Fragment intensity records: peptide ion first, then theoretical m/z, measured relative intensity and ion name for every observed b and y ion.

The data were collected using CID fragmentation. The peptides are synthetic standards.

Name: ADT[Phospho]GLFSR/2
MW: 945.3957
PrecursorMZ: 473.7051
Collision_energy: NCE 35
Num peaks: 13
175.119 2 y1
187.071 5 b2
262.151 16 y2
368.085 9 b3
380.673 8 y6^2
409.219 63 y3
425.107 100 b4
438.187 3 y7^2
522.303 7 y4
538.191 11 b5
579.325 20 y5
685.259 1 b6
760.339 6 y6

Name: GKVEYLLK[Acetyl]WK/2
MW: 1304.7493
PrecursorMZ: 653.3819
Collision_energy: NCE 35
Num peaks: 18
186.124 5 b2
285.192 16 b3
333.192 22 y2
414.235 14 b4
503.298 55 y3
560.824 4 y8^2
577.298 14 b5
580.329 1 b9^2
616.382 52 y4
624.871 10 y9^2
690.382 24 b6
729.466 45 y5
803.466 35 b7
892.529 78 y6
973.572 36 b8
1021.572 95 y7
1120.640 100 y8
1159.651 21 b9

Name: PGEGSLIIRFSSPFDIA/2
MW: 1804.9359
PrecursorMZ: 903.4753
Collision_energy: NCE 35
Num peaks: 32
284.124 2 b3
341.146 2 b4
535.803 2 b10^2
541.262 2 b6
562.287 11 y5
622.835 2 b12^2
633.348 1 y11^2
649.319 5 y6
654.346 7 b7
671.362 2 b13^2
689.890 3 y12^2
733.406 2 y13^2
736.351 5 y7
744.896 6 b14^2
761.917 2 y14^2
767.430 10 b8
802.409 100 b15^2
826.438 5 y15^2
854.949 5 y16^2
858.951 30 b16^2
883.420 4 y8
923.531 7 b9
1039.521 12 y9
1070.599 6 b10
1152.605 9 y10
1157.631 13 b11
1244.663 20 b12
1265.689 7 y11
1378.773 3 y12
1488.785 2 b14
1522.826 1 y14
1603.812 1 b15

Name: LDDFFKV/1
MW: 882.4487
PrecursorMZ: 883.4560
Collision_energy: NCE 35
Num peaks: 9
246.181 1 y2
344.145 22 b3
393.250 23 y3
491.214 30 b4
540.318 35 y4
638.282 100 b5
655.345 91 y5
766.377 25 b6
770.372 5 y6

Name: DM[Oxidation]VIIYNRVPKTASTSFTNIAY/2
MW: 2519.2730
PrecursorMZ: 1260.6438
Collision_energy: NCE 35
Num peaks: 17
970.501 12 b17^2
1021.514 24 b8
1023.536 6 y18^2
1078.046 12 b19^2
1080.078 18 y19^2
1120.582 100 b9
1129.613 12 y20^2
1134.588 24 b20^2
1170.107 18 b21^2
1203.130 35 y21^2
1345.730 18 b11
1400.706 53 y13
1499.774 6 y14
1517.814 18 b13
1655.875 12 y15
1769.918 12 y16
1932.981 12 y17